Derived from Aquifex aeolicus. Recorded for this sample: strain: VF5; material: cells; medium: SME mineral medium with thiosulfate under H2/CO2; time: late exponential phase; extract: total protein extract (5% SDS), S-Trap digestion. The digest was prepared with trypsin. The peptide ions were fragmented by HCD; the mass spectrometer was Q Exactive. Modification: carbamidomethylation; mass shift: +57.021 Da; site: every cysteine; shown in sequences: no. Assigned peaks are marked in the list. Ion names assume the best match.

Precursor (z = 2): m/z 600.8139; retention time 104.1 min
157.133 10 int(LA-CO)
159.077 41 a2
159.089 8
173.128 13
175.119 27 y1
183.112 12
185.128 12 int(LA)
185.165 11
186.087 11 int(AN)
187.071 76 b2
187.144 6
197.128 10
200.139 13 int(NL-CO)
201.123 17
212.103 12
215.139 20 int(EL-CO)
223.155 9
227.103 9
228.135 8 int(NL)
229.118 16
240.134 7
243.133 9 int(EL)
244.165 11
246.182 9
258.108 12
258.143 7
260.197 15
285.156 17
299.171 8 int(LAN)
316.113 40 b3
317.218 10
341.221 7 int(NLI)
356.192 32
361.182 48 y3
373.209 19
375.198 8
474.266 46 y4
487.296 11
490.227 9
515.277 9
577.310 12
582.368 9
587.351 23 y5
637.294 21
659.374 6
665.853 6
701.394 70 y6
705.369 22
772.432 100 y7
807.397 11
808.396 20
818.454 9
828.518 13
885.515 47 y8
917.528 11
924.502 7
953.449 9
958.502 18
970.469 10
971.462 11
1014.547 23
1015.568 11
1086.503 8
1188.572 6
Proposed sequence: GEELANLIGER
Posterior probability: 0.99
Modified residues: none
Chemical formula: C50H85N15O19
Calculated monoisotopic mass: 1199.6146 Da
Precursor mass error: -1.1 ppm
Explained intensity: 53%
Backbone bonds with an ion: 8 of 10
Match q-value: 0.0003
Protein: Peptidoglycan associated lipoprotein (pal, O67903)
Organism: Aquifex aeolicus
Order not shown by the fragments: G1-E2, G9-E10